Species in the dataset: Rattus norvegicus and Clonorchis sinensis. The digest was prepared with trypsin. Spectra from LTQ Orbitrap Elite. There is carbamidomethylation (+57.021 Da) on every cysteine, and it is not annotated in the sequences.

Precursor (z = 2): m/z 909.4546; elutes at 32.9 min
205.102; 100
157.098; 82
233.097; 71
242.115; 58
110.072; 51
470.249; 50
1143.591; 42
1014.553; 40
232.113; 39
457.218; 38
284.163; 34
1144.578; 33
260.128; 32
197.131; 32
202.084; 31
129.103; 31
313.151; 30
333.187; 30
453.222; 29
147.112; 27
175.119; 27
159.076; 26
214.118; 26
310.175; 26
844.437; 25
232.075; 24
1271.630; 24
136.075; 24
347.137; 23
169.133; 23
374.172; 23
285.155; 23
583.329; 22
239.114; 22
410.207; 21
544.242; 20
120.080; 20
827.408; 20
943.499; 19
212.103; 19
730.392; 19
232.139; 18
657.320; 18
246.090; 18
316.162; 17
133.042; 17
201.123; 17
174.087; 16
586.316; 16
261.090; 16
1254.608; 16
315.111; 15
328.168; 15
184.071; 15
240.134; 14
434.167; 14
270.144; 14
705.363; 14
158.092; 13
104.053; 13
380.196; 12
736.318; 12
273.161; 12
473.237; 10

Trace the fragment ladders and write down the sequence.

From precursor m/z 909.4546 and charge 2+, the neutral mass comes to 1816.895 Da.

Reading from the C-terminal end, the y series starts at water plus a proton (19.018):
y1 175.119: +156.101 = R
y2 232.139: +57.020 = G
y3 333.187: +101.048 = T
y4 470.249: +137.062 = H
y5 583.329: +113.080 = L/I
y6 730.392: +147.063 = F
y7 844.437: +114.045 = N
y8 943.499: +99.062 = V
y9 1014.553: +71.054 = A
y10 1143.591: +129.038 = E
y11 1271.630: +128.039 = Q
Interval from the last y ion to the full peptide (MH+): 546.27 = a gap, left open

Reading from the N-terminal end, the b series starts at a proton (1.007):
b2 233.097: +232.090 = a mass that would fit M + T
b3 347.137: +114.040 = N
b4 434.167: +87.030 = S

The complement of y 1271.630 lies 113.11 from b 434.167: L/I

Putting the steps together: {232.090}NSLQEAVNFLHTGR. This is not a full sequence. L = Leu or Ile.

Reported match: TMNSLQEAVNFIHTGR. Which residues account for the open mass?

232.090 = TM (calculated 232.088)
Whole peptide: calculated 1816.889 Da, measured 1816.895.

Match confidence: 0.99
Peak annotations: 175.12 y1, 232.14 y2, 333.19 y3, 470.25 y4, 583.33 y5, 730.39 y6, 844.44 y7, 943.50 y8, 1014.55 y9, 1143.59 y10, 1271.63 y11, 233.10 b2, 347.14 b3, 434.17 b4, 158.09 y1-NH3, 316.16 y3-NH3, 453.22 y4-NH3, 827.41 y7-NH3, 1254.61 y11-NH3, 205.10 a2, 159.08 TG internal, 201.12 SL internal, 214.12 VN internal, 239.11 HT internal, 246.09 MN internal, 285.16 AVN internal, 104.05 imm(M), 110.07 imm(H), 120.08 imm(F)